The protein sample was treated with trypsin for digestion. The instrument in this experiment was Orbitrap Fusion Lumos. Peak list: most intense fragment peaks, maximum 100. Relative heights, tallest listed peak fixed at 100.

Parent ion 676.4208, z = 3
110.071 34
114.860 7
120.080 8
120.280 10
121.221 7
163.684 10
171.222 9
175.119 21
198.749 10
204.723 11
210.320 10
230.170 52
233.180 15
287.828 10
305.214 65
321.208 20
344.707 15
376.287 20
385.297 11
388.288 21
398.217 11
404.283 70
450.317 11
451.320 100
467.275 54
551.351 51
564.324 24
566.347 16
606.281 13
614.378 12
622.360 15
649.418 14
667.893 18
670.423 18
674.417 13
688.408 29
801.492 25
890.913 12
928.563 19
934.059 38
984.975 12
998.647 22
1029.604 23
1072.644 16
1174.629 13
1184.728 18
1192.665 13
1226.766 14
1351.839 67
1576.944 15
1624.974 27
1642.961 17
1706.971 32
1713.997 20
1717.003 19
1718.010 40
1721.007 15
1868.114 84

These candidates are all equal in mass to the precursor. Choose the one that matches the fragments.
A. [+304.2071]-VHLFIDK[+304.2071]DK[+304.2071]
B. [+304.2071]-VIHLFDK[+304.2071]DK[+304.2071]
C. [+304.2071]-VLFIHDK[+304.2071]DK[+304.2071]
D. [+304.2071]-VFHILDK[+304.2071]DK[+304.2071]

Chosen: D ([+304.2071]-VFHILDK[+304.2071]DK[+304.2071]). Compare the matched b and y ions: 8 for A, 6 for B, 6 for C and 12 for D.

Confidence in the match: 0.99
Annotated peaks: 110.071 Imm-H, 120.080 Imm-F, 305.214 tag ion, 344.707 b3++, 376.287 a1, 398.217 internal FHI, 404.283 b1, 451.320 y1, 551.351 b2, 566.347 y2, 670.423 y6++, 688.408 b3, 801.492 b4, 998.647 y3, 1029.604 b6, 1226.766 y5, 1576.944 b8